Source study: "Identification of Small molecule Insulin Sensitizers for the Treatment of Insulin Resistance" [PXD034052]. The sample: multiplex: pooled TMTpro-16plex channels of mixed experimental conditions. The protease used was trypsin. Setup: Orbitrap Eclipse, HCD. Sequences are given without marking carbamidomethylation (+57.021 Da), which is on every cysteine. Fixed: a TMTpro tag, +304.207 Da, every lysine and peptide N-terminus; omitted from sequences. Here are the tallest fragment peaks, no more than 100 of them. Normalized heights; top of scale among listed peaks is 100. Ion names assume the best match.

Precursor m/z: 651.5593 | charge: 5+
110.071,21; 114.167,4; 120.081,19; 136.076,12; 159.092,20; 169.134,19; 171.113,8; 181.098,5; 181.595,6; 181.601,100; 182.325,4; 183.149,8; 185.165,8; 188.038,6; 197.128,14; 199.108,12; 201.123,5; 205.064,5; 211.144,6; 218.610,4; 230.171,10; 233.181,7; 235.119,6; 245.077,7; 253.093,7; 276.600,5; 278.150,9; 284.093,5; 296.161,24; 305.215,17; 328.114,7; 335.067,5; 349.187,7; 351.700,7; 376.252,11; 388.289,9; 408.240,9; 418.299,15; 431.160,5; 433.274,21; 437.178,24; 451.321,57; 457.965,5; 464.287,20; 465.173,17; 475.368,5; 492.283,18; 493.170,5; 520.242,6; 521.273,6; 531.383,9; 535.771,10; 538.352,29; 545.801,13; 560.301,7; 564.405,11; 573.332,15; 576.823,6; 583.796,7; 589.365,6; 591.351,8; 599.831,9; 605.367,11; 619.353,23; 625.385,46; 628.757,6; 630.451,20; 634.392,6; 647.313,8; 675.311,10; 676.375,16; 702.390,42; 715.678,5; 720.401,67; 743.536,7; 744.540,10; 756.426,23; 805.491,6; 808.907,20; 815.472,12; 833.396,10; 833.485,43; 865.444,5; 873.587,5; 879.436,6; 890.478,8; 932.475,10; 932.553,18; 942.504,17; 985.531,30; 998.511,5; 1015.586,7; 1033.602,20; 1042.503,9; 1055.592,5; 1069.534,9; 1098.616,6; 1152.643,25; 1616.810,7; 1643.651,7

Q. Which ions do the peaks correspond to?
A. {"y1": 451.321, "y2": 538.352, "y3": 625.385, "y4": 756.426, "y5": 942.504, "y6": 1055.592, "y7": 1152.643, "y7 2+": 576.823, "y11": 1616.810, "y11 2+": 808.907, "y12 2+": 865.444, "b1": 376.252, "b2": 433.274, "b3": 619.353, "b4": 720.401, "b5": 833.485, "b6": 932.553, "b7": 1033.602, "b4-H2O": 702.390, "b5-H2O": 815.472, "b7-H2O": 1015.586, "a5": 805.491, "internal-PV-CO": 169.134, "internal-TP-CO": 171.113, "internal-TP-H2O": 181.098, "internal-IP-CO": 183.149, "internal-PV": 197.128, "internal-TP": 199.108, "internal-VT": 201.123, "internal-IP": 211.144, "internal-HP": 235.119, "internal-DH": 253.093, "internal-TPP-H2O": 278.150, "internal-TPP": 296.161, "internal-PDD": 328.114, "internal-PDDH": 465.173, "internal-PPTPV": 492.283, "internal-PPTPVI": 605.367, "internal-PDDHPL": 675.311, "imm(H)": 110.071, "imm(W)": 159.092, "whole tag": 305.215}

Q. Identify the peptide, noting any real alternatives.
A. AGWTIVTPPTPVIPDDHPLWMSSK
Certainty: almost certain, 99%
Also possible: none

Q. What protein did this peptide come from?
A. Glycine amidinotransferase, mitochondrial (Gatm, Q9D964), residues 333 to 356.

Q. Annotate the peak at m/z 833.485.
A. Ion: b5. m/z: 833.485. Corresponds to the first 5 residues (AGWTI), charge 1+.

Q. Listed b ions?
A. b1, b2, b3, b4, b5, b6 and b7.